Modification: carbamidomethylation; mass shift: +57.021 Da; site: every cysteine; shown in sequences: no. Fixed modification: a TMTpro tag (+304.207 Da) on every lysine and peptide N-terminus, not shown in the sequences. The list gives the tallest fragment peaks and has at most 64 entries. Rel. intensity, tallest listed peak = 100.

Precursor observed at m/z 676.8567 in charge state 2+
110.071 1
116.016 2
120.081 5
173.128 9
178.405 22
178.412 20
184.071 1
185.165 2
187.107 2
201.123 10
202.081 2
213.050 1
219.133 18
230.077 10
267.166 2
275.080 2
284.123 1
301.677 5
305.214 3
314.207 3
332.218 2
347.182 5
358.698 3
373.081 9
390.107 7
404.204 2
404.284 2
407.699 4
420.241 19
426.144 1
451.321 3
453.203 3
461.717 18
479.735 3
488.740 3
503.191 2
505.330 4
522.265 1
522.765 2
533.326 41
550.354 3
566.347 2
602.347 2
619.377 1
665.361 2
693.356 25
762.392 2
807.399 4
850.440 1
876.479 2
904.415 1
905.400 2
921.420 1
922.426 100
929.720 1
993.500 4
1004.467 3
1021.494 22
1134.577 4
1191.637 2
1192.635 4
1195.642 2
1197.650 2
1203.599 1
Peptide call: DICNDVLSL
Probability: 99%
PTMs: only the fixed ones | Chemical formula: C51[13C]7H98N12[15N]2O20S | Mass error: +0.8 ppm | Share of listed intensity explained: 65% | Cleavages seen: 7 of 8 | Species: Homo sapiens | Specificity: one end was not made by the enzyme
Marked peaks:
ion	m/z
y2	219.133
y3	332.218
b1	420.241
b2	533.326
b3	693.356
b4	807.399
b5	922.426
b6	1021.494
b7	1134.577
y2-H2O	201.123
y3-H2O	314.207
b5-H2O	904.415
b5-NH3	905.400
b6-NH3	1004.467
b8-H2O	1203.599
a2	505.330
a3	665.361
a6	993.500
int ND-CO	202.081
int ND	230.077
int CN	275.080
int CND	390.107
int ICND	503.191
tag ion	305.214

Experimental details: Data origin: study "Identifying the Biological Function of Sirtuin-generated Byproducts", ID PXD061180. organism=Homo sapiens. The sample: strain: HCT116; material: cell lysate; extract: soluble fraction after 48-58 °C heat gradient; multiplexed treatments: water control, O-acetyl-ADP-ribose, ADP-ribose, nicotinamide, NAD, AMP (1 mM each). The digesting enzyme was trypsin. Instrument used: Orbitrap Fusion Lumos. Fragmentation used: HCD.